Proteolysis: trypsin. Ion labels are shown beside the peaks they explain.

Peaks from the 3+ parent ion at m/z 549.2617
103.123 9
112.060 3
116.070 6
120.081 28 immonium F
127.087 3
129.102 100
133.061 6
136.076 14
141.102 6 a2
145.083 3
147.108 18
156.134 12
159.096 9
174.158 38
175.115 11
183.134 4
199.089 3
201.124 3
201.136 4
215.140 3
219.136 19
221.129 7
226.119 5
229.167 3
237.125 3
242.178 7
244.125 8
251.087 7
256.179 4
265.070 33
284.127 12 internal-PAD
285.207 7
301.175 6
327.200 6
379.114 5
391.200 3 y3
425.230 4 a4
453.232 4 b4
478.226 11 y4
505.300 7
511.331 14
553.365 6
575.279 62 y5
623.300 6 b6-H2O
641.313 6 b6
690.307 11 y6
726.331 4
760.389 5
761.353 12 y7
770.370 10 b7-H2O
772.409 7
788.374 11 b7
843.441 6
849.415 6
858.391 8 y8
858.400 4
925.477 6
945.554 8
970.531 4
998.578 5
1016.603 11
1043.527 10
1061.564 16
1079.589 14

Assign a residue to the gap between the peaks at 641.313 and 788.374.
The gap equals 147.061 and corresponds to phenylalanine (F), which has a residue mass of 147.068.

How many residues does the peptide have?
Length: 15 residues.

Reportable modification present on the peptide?
No reportable modification.

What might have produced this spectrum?
PAFHSTFPADPSTDR
Posterior probability: 90%
Other contenders: none in contention

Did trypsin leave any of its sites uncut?
Zero.

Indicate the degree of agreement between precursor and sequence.
+6.1 ppm, based on a calculated m/z of 549.2584.